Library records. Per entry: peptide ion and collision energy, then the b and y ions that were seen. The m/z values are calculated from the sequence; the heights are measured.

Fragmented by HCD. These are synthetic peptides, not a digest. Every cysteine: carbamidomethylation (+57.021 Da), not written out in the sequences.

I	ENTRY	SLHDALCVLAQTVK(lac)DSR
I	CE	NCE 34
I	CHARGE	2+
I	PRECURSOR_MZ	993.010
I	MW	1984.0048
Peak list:
175.119 (I=15) = y1;
262.151 (I=100) = y2;
338.182 (I=46) = b3;
377.178 (I=17) = y3;
453.209 (I=69) = b4;
524.246 (I=80) = b5;
577.294 (I=17) = y4;
637.330 (I=40) = b6;
676.362 (I=11) = y5;
704.866 (I=11) = b13^2+;
777.410 (I=24) = y6;
905.469 (I=29) = y7;
976.506 (I=72) = y8;
1089.590 (I=85) = y9;
1188.658 (I=47) = y10;
1348.689 (I=3) = y11
END

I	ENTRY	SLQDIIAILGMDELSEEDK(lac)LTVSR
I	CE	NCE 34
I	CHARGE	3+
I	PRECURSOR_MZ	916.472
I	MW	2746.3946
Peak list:
175.119 (I=100) = y1;
201.123 (I=40) = b2;
262.151 (I=49) = y2;
329.182 (I=28) = b3;
361.219 (I=21) = y3;
444.209 (I=31) = b4;
462.267 (I=37) = y4;
575.351 (I=16) = y5;
670.377 (I=13) = b6;
741.414 (I=17) = b7;
775.467 (I=19) = y6;
854.498 (I=13) = b8;
890.494 (I=28) = y7;
1019.537 (I=29) = y8;
1148.579 (I=16) = y9;
1235.611 (I=82) = y10
END

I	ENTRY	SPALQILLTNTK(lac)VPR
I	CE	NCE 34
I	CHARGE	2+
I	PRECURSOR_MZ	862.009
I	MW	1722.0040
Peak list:
175.119 (I=30) = y1;
185.092 (I=22) = b2;
256.129 (I=71) = b3;
272.172 (I=29) = y2;
369.213 (I=28) = b4;
371.240 (I=7) = y3;
497.272 (I=31) = b5;
571.356 (I=6) = y4;
610.356 (I=18) = b6;
672.404 (I=8) = y5;
723.440 (I=7) = b7;
786.447 (I=19) = y6;
887.495 (I=60) = y7;
1000.579 (I=73) = y8;
1113.663 (I=100) = y9;
1226.747 (I=69) = y10;
1354.805 (I=67) = y11;
1467.889 (I=10) = y12;
1538.927 (I=10) = y13
END

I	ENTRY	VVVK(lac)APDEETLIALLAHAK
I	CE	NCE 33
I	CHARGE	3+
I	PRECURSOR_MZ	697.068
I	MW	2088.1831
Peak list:
147.113 (I=8) = y1;
199.144 (I=82) = b2;
218.150 (I=11) = y2;
298.213 (I=14) = b3;
355.209 (I=35) = y3;
418.771 (I=5) = y8^2+;
426.246 (I=34) = y4;
498.329 (I=13) = b4;
539.330 (I=38) = y5;
569.366 (I=26) = b5;
570.793 (I=3) = b10^2+;
652.414 (I=44) = y6;
723.451 (I=100) = y7;
760.920 (I=42) = y14^2+;
796.438 (I=26) = y15^2+;
836.535 (I=75) = y8;
896.496 (I=7) = y16^2+;
910.488 (I=6) = b8;
949.619 (I=23) = y9;
1039.531 (I=7) = b9;
1050.667 (I=28) = y10;
1140.578 (I=7) = b10;
1179.710 (I=10) = y11;
1253.662 (I=3) = b11;
1308.752 (I=9) = y12;
1423.779 (I=9) = y13;
1520.832 (I=40) = y14;
1591.869 (I=9) = y15
END

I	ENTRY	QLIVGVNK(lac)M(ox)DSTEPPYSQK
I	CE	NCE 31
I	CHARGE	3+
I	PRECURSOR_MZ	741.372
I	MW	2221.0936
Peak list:
147.113 (I=9) = y1;
242.150 (I=100) = b2;
263.137 (I=3) = y4^2+;
275.171 (I=1) = y2;
355.234 (I=9) = b3;
360.190 (I=6) = y6^2+;
362.203 (I=14) = y3;
454.302 (I=4) = b4;
462.779 (I=1) = b8^2+;
511.324 (I=2) = b5;
525.267 (I=55) = y4;
610.392 (I=1) = b6;
637.326 (I=1) = b11^2+;
719.372 (I=28) = y6;
849.424 (I=1) = b15^2+;
856.396 (I=1) = y14^2+;
924.551 (I=1) = b8;
1036.495 (I=2) = y9;
1038.501 (I=1) = b18^2+;
1151.521 (I=4) = y10;
1273.646 (I=1) = b11;
1298.557 (I=1) = y11;
1503.736 (I=1) = b13
END